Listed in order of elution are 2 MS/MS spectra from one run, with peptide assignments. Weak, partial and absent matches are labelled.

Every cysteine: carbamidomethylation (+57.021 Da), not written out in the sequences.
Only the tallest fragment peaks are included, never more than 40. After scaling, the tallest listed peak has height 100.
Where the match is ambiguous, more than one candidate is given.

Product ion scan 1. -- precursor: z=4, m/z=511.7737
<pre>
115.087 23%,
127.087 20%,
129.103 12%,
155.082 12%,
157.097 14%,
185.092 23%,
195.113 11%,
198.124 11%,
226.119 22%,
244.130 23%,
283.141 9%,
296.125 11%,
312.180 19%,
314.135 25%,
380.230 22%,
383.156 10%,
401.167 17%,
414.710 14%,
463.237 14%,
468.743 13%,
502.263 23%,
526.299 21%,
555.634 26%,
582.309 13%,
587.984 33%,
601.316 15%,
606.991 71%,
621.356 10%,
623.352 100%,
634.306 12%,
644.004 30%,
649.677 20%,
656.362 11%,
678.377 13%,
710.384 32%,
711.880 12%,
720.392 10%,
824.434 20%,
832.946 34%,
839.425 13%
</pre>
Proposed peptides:
  PQGPPQQGGHPRPPRGRPQ (confidence 0.90)
Error: +1.6 ppm; Cleavages seen: 7 of 18
Annotated peaks: {"y2": 244.130, "y12 2+": 656.362, "y13 2+": 720.392, "y15 2+": 832.946, "y15 3+": 555.634, "y16 3+": 587.984, "y17 3+": 606.991, "y18 3+": 649.677, "b2": 226.119, "b3": 283.141, "y13-NH3 2+": 711.880, "y15-NH3 2+": 824.434, "a2": 198.124}

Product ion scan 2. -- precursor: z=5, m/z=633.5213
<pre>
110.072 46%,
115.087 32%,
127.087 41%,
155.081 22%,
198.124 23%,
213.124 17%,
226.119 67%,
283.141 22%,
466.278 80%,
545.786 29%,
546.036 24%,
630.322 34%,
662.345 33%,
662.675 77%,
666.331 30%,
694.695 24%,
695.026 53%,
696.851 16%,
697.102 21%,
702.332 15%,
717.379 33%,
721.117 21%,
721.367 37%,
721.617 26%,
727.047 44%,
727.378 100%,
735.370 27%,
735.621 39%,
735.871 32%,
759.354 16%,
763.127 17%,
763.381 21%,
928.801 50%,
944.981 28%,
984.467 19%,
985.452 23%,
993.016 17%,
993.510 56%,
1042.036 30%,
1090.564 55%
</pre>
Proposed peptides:
  PQGPPQQGGHPPPPQGRPQGPPQQ(deam)GGHPRPP (confidence 0.25)
  PQGPPQQGGHPPPPQGRPQGPPQ(deam)QGGHPRPP (confidence 0.25)
  PQGPPQQGGHPPPPQ(deam)GRPQGPPQQGGHPRPP (confidence 0.20)
  PQGPPQQGGHPPPPQGRPQ(deam)GPPQQGGHPRPP (confidence 0.20)
Annotated peaks, taking the likeliest candidate: {"y2": 213.124, "y4": 466.278, "y7": 717.379, "y18 2+": 944.981, "y18 3+": 630.322, "y19 2+": 993.510, "y19 3+": 662.675, "y20 2+": 1042.036, "y20 3+": 695.026, "y21 2+": 1090.564, "y21 3+": 727.378, "y27 3+": 928.801, "b2": 226.119, "b3": 283.141, "b10": 984.467, "a2": 198.124, "int(GP-CO)": 127.087, "int(GP)": 155.081, "imm. H": 110.072}

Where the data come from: Species of origin: Homo sapiens. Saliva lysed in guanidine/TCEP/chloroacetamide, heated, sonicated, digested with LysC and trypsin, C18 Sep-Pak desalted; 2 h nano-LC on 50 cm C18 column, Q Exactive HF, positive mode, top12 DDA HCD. Conditions of this sample: material: stimulated saliva; extract: LysC and trypsin digest; method: nano-LC C18 reversed phase, Q Exactive HF, top12 DDA HCD. Fragment ions were generated by HCD.